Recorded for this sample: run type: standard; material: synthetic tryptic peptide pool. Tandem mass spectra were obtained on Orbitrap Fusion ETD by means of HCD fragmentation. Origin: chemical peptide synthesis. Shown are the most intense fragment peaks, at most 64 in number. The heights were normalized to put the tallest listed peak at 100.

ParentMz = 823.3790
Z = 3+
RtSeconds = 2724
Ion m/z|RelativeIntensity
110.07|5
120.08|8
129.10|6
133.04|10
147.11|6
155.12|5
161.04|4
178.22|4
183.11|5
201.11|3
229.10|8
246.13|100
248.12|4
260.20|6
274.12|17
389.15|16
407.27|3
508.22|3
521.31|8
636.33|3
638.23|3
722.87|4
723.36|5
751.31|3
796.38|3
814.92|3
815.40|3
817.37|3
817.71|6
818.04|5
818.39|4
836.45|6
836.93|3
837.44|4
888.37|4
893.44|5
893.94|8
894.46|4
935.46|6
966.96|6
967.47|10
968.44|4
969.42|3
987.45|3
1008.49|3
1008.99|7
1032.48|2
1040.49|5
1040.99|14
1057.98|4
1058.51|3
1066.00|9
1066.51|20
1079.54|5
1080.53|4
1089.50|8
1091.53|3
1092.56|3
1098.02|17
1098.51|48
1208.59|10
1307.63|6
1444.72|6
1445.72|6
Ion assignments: 110.07 H immonium, 120.08 F immonium, 129.10 y1-H2O, 133.04 a1, 147.11 y1, 246.13 a2, 260.20 y2, 274.12 b2, 389.15 b3, 407.27 y3, 521.31 y4, 636.33 y5, 722.87 y12^2+, 817.37 prec-H2O^3+, 817.71 prec-NH3^3+, 818.04 prec-NH3^3+ isotope, 836.45 y7, 893.44 y15^2+, 893.94 y15^2+ isotope, 966.96 y16^2+, 967.47 y16^2+ isotope, 1008.49 y17-CH4SO^2+, 1040.49 y17^2+, 1066.00 y18-CH4SO^2+, 1066.51 y18-CH4SO^2+ isotope, 1079.54 y9, 1080.53 y9 isotope, 1089.50 y18-NH3^2+, 1098.02 y18^2+, 1208.59 y10, 1307.63 y11, 1444.72 y12, 1445.72 y12 isotope
Best match: C(cam)IDFM(ox)NNIHVENESLDNFLK
P(correct): 99%
Share of listed intensity explained: 66%
Bonds covered: 14 of 19
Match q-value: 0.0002
Observed mass: 2467.115 Da